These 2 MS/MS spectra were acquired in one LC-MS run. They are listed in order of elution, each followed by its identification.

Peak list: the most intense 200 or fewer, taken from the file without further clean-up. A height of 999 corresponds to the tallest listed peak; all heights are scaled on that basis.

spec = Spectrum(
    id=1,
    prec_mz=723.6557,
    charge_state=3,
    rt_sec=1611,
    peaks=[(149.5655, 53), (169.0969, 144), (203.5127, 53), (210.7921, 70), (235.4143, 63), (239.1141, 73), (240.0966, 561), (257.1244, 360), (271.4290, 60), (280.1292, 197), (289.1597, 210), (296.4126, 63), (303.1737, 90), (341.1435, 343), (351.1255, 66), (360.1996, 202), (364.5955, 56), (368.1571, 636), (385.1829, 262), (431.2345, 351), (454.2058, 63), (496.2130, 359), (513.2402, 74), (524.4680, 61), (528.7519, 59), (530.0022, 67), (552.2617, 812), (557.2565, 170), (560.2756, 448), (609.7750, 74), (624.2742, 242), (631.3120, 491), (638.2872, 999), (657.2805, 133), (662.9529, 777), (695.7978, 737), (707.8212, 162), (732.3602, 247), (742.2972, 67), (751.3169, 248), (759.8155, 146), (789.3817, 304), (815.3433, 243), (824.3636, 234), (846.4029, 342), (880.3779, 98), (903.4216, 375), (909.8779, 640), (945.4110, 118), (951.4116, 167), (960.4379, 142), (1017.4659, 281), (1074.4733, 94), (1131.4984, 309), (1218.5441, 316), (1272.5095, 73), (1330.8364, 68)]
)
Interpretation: [-17.0265]-QQQQQQQASGGGGGGGTAEAAGGR (prob. 90%)
Chemical formula: C83H133N33O36 | Backbone bonds with an ion: 19 of 23
Ions assigned:
b2	240.0966
QQ internal	257.1244
y3	289.1597
b3-NH3	351.1255
y4	360.1996
b3	368.1571
QQQ internal	385.1829
y5	431.2345
b4	496.2130
QQQQ internal	513.2402
y15-H2O 2+	557.2565
y6	560.2756
y16 2+	609.7750
b5	624.2742
y7	631.3120
y8	732.3602
y9	789.3817
y10	846.4029
b7	880.3779
y11	903.4216
b8	951.4116
y12	960.4379
y13	1017.4659
y14	1074.4733
y15	1131.4984
y16	1218.5441

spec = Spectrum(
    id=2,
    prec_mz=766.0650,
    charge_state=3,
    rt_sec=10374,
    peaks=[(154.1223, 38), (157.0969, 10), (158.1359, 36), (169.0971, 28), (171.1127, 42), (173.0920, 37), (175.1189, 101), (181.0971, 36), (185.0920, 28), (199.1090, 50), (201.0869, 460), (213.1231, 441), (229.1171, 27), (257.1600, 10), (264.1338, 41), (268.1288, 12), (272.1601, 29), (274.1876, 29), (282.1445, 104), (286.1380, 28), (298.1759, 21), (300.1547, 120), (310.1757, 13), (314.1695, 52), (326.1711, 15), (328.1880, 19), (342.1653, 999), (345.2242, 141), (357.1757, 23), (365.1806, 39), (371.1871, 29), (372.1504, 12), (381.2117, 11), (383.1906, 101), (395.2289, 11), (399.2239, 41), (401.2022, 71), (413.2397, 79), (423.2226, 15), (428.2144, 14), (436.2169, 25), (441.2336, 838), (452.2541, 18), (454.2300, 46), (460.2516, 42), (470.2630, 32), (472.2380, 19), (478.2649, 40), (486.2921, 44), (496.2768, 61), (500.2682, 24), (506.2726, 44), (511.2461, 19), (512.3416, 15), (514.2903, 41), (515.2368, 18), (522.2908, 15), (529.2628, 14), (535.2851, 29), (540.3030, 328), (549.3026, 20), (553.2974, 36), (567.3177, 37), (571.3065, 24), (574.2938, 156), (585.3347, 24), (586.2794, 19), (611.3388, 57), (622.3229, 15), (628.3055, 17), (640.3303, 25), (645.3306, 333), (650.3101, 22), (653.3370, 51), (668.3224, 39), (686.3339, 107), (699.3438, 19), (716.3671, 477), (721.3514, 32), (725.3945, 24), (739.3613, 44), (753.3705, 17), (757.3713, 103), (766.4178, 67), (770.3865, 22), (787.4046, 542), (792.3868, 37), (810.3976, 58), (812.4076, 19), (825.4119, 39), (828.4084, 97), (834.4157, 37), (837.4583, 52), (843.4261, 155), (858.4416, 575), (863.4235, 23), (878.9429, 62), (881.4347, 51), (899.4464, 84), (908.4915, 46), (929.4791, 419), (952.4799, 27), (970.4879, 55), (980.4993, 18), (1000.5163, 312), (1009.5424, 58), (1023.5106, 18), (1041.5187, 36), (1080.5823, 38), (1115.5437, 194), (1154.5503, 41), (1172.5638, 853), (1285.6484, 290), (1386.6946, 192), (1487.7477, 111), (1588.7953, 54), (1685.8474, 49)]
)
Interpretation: VEGAASAAAAAAAAAAAAAAAAAAAAEGR (prob. 90%)
Chemical formula: C94H158N32O35 | Backbone bonds with an ion: 14 of 28
Ions assigned:
y1	175.1189
y3 2+	181.0971
b2	229.1171
b3-H2O	268.1288
b3	286.1380
b4	357.1757
b5	428.2144
y6	574.2938
b7	586.2794
y7-NH3	628.3055
y7	645.3306
y8-NH3	699.3438
y8	716.3671
y9	787.4046
y10	858.4416
y11	929.4791
y12	1000.5163

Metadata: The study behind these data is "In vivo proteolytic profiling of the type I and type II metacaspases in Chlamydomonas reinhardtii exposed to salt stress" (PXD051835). Origin (species): Chlamydomonas reinhardtii. Protease used: trypsin. For these measurements the instrument was Q Exactive HF.